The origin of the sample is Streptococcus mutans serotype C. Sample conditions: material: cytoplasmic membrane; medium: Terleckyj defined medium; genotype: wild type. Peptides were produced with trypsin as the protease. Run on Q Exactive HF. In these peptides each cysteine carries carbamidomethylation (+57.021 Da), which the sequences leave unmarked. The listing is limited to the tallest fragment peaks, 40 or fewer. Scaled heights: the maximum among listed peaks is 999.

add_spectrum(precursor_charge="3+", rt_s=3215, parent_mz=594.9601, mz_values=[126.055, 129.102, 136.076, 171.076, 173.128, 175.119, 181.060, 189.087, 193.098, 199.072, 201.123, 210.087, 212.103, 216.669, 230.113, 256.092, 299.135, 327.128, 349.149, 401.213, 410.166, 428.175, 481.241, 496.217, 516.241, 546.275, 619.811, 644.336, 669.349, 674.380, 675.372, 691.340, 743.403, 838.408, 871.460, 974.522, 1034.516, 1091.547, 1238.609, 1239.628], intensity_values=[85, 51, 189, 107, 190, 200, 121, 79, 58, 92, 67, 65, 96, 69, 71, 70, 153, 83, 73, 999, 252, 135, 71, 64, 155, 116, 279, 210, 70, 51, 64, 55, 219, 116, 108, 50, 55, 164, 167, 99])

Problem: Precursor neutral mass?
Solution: It is 1781.858 Da, since (m/z − 1.00728) × 3 gives that value.

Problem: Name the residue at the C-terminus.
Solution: Residue: arginine (R).

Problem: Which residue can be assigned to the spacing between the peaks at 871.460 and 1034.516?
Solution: Gap: 163.056 | Match: tyrosine (Y) | Residue mass: 163.063

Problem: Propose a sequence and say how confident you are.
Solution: ESGATVFGYQVKDPER
Conf.: 99%

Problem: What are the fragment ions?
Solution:
- 136.076: Imm-Y
- 173.128: int TV-CO
- 175.119: y1
- 189.087: a2
- 199.072: b2-H2O
- 201.123: int TV
- 212.103: int GAT-H2O
- 230.113: int GAT
- 256.092: b3-H2O
- 327.128: b4-H2O
- 349.149: int GYQ
- 401.213: y3
- 428.175: b5-H2O
- 496.217: int FGYQ
- 516.241: y4
- 546.275: y9++
- 619.811: y10++
- 644.336: y5
- 669.349: y11++
- 743.403: y6
- 871.460: y7
- 1034.516: y8
- 1091.547: y9
- 1238.609: y10

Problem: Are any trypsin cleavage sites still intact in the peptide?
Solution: Yes: after K12 (1 in all).

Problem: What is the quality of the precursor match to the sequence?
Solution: The calculated m/z comes out at 594.9601, for an error of 0.0 ppm.

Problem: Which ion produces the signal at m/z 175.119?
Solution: The signal at m/z 175.119 corresponds to y1, namely the last residue (R), charge 1+.

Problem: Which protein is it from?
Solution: Glucose-1-phosphate thymidylyltransferase (rmlA, P95778), residues 127 to 142.